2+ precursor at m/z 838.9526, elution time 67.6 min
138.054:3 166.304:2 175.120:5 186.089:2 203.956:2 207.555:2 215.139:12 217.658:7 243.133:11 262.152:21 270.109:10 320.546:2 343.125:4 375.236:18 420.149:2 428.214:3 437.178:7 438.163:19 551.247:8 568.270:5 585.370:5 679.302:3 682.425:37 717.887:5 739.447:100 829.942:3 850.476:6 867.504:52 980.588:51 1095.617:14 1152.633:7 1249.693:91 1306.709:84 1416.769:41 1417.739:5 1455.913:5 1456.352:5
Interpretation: LEQGPGDLQGPPIISR
P(correct): 0.99
Next best: none
Modified residues: none
Formula: C73H121N21O24
Precursor error: +0.8 ppm
Bonds covered: 13 of 15
Source protein: Disintegrin and metalloproteinase domain-containing protein 15 (ADAM15, Q13444)
Protein's organism: Homo sapiens
Stretches of unproven order: L1-E2, P12-I13
Interpreted peaks:
  175.120 y1
  186.089 int(QG)
  215.139 a2
  243.133 b2
  262.152 y2
  270.109 int(PGD)
  375.236 y3
  428.214 b4
  568.270 int(PGDLQG)
  585.370 y5
  679.302 b7-H2O
  682.425 y6
  717.887 y14++
  739.447 y7
  829.942 precursor-H2O++
  850.476 y8-NH3
  867.504 y8
  980.588 y9
  1095.617 y10
  1152.633 y11
  1249.693 y12
  1306.709 y13
  1416.769 y14-H2O
  1417.739 y14-NH3

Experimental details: Sample: Homo sapiens. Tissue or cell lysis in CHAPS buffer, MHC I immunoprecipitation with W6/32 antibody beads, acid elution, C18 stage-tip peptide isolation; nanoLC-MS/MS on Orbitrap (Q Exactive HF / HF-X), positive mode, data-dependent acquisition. The peptides were measured without protease digestion.